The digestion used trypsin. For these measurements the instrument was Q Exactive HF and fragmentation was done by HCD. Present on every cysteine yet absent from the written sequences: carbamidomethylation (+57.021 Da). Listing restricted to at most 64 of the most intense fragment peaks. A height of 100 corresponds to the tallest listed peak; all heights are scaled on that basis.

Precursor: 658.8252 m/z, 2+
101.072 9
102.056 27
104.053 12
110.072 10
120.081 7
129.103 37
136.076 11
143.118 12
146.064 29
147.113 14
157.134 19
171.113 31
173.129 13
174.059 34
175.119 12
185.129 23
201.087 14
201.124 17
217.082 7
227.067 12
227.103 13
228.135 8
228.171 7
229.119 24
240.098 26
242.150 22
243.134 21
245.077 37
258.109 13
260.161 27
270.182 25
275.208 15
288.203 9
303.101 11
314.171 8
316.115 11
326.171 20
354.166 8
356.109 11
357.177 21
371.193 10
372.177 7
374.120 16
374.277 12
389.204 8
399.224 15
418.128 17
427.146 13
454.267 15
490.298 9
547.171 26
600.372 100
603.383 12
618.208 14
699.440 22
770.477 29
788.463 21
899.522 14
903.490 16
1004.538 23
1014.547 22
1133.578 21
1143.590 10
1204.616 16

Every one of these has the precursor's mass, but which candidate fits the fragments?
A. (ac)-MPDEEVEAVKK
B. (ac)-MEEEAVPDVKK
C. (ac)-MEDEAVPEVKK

C, i.e. (ac)-MEDEAVPEVKK.

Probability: 99%
Peaks accounted for: y5 (600.372), y1-H2O (129.103), b1 (174.059), a1 (146.064), y7 (770.477), imm E (102.056), b4 (547.171), y6 (699.440), y9 (1014.547), int(VPE) (326.171), b3 (418.128), int(EDE) (374.120), y2 (275.208), int(PEVK) (454.267), b5 (618.208), y1 (147.113), y8 (899.522), y3 (374.277), imm M (104.053), b2 (303.101), int(DEA) (316.115), int(EDE-H2O) (356.109), y10 (1143.590)